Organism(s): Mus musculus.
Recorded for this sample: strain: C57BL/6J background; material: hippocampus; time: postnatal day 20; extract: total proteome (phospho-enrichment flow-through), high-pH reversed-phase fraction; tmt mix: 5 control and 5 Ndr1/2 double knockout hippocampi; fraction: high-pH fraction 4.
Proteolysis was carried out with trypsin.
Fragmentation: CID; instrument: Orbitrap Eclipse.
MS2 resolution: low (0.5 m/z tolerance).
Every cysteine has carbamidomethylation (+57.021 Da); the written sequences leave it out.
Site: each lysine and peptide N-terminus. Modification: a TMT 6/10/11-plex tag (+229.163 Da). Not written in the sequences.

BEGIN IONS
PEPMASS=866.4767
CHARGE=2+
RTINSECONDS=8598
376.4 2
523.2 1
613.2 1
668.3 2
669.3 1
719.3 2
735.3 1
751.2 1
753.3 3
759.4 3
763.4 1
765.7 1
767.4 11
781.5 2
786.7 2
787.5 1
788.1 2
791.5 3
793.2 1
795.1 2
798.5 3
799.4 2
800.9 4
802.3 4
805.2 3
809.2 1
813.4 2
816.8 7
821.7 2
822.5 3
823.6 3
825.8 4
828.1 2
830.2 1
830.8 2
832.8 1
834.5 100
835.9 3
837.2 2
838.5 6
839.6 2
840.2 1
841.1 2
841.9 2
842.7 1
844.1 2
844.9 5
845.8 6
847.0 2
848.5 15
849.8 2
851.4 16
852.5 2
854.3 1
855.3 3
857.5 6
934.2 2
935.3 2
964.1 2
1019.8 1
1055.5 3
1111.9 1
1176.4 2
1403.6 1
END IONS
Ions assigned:
- 798.5: b5
- 1055.5: b7
- 857.5: prec-18^2+
Potential peptides:
  VNLLEQELM[Oxidation]ELR 0.90
PTMs: oxidation on M9
Calculated monoisotopic mass: 1730.9440 Da
Bonds covered: 2 of 11
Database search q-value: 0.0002